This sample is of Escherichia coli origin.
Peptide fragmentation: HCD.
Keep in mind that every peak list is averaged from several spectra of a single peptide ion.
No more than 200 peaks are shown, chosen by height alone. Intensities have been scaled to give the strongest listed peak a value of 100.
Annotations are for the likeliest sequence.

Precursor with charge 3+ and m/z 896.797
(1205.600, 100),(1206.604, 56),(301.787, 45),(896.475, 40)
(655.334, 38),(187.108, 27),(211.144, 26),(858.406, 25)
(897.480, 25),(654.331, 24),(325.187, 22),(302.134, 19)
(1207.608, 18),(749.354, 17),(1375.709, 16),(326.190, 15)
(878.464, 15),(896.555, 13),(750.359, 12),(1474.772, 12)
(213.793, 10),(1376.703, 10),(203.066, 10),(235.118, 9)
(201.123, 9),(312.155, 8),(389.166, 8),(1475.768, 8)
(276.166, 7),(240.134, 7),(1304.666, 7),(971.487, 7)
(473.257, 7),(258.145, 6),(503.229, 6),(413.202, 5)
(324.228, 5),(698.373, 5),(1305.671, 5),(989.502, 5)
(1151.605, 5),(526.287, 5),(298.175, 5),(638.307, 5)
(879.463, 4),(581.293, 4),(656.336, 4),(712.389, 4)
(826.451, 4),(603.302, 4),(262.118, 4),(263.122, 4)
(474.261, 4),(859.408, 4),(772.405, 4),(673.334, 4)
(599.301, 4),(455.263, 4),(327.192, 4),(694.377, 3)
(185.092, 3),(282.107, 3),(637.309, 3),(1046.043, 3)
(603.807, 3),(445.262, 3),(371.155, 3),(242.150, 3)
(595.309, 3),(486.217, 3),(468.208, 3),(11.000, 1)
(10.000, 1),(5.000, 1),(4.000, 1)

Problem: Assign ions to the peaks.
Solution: y2 at 276.17 | y8 at 858.41 | y9 at 971.49 | y11 at 1205.60 | y11++ at 603.30 | y12 at 1304.67 | y13 at 1375.71 | y14 at 1474.77 | b2 at 187.11 | b3 at 302.13 | b4 at 389.17 | b5 at 486.22 | b6 at 599.30 | b7 at 712.39 | b4-H2O at 371.16 | b5-H2O at 468.21 | b6-H2O at 581.29 | b7-H2O at 694.38 | internal SP at 185.09 | internal LS at 201.12 | internal DS at 203.07 | internal PL at 211.14 | internal PH at 235.12 | internal IGS-H2O at 240.13 | internal IGS at 258.15 | internal SPL at 298.18 | internal PLL at 324.23 | internal DSPL at 413.20 | y11++ isotope at 603.81 | y8 isotope at 859.41 | y11 isotope at 1206.60 | y11 2nd isotope at 1207.61 | y12 isotope at 1305.67 | y13 isotope at 1376.70 | y14 isotope at 1475.77

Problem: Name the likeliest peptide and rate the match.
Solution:
* SVDSPLLSMANVVAVPHIGSATHETR - very high

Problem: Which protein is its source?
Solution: Glyoxylate/hydroxypyruvate reductase B (ghrB, P37666), residues 269 to 294.